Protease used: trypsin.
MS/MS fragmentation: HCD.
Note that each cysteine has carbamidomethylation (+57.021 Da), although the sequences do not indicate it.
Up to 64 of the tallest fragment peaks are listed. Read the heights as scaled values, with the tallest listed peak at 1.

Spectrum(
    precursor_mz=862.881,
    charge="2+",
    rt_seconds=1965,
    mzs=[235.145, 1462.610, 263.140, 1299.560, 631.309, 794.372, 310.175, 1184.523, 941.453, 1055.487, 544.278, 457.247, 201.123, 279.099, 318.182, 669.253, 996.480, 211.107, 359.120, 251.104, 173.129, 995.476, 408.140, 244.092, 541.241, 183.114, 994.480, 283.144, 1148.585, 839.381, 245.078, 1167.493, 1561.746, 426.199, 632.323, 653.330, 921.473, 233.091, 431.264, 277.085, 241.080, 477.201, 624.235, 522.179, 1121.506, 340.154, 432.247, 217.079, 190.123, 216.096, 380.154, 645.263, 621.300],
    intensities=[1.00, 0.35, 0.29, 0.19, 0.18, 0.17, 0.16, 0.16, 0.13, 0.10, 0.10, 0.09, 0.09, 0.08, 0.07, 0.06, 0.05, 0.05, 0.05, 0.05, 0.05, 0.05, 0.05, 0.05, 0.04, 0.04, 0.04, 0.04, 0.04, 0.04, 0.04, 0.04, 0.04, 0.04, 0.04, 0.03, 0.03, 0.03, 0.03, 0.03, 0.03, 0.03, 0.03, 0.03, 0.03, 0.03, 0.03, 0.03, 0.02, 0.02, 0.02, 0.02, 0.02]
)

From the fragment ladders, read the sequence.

A neutral mass of 1723.747 Da follows from the precursor at m/z 862.881 with charge 2+.

Stepping through the y ions from the C-terminus, beginning from water plus a proton (19.018):
y2 310.175: +291.157 = a gap that may be K + Y (this step gives no order)
y3 457.247: +147.072 = F
y4 544.278: +87.031 = S
y5 631.309: +87.031 = S
y6 794.372: +163.063 = Y
y7 941.453: +147.081 = F
y8 1055.487: +114.034 = N
y9 1184.523: +129.036 = E
y10 1299.560: +115.037 = D
y11 1462.610: +163.050 = Y
MH+ exceeds the last y ion by 262.14, corresponding to a gap that may be V + Y (this step gives no order)

The b ions, taken from the N-terminus, build up from a proton (1.007):
b2 263.140: +262.133 = a gap that may be V + Y (this step gives no order)
b3 426.199: +163.059 = Y

These singly charged ions give only part of the sequence: {262.133}YDENFYSSF{291.157}.

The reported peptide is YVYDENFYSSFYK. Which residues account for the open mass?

262.133 Da is YV, whose residues add up to 262.132.
291.157 Da is YK, whose residues add up to 291.158.
The peptide's calculated mass is 1723.741 Da.

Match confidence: 99%
Marked peaks:
- int EN-28, 216.096
- int YS-18, 233.091
- a2, 235.145
- int EN, 244.092
- int DE, 245.078
- int YS, 251.104
- b2, 263.140
- int YD, 279.099
- y2, 310.175
- int DEN, 359.120
- int YDE, 408.140
- b3, 426.199
- y3, 457.247
- y4, 544.278
- y5, 631.309
- y6, 794.372
- y7, 941.453
- y8, 1055.487
- y9-17, 1167.493
- y9, 1184.523
- y10, 1299.560
- y11, 1462.610